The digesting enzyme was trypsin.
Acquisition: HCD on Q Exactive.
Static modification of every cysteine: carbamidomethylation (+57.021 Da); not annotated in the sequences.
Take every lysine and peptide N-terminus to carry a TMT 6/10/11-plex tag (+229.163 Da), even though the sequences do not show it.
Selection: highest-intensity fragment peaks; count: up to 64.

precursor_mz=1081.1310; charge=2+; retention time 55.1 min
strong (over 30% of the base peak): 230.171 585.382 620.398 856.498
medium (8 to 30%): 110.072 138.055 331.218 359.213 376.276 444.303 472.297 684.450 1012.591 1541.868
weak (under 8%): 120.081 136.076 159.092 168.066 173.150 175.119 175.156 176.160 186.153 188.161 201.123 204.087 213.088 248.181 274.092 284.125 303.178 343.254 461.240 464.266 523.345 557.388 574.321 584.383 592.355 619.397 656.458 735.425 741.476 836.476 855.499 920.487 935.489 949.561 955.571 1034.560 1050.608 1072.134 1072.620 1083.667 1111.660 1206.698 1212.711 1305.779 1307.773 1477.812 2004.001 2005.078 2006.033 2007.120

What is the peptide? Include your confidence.
EILVGDVGVTITDPFK, 99%

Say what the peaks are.
y1 (376.28), y2 (523.35), y3 (620.40), y4 (735.43), y5 (836.48), y6 (949.56), y7 (1050.61), y9 (1206.70), y10 (1305.78), y12 (1477.81), b1 (359.21), b2 (472.30), b3 (585.38), b4 (684.45), b5 (741.48), b6 (856.50), b7 (955.57), b8 (1012.59), b9 (1111.66), b10 (1212.71), b13 (1541.87), b11-H2O (1307.77), a1 (331.22), a2 (444.30), a3 (557.39), a4 (656.46), a9 (1083.67), precursor-H2O++ (1072.13), precursor-NH3++ (1072.62), internal-VT (201.12), internal-DP (213.09), imm(F) (120.08), tag ion (230.17)

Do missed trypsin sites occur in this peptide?
Zero missed sites.

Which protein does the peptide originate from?
Destrin (DSTN, P60981), residues 54 to 69.

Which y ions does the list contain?
y1, y2, y3, y4, y5, y6, y7, y9, y10 and y12.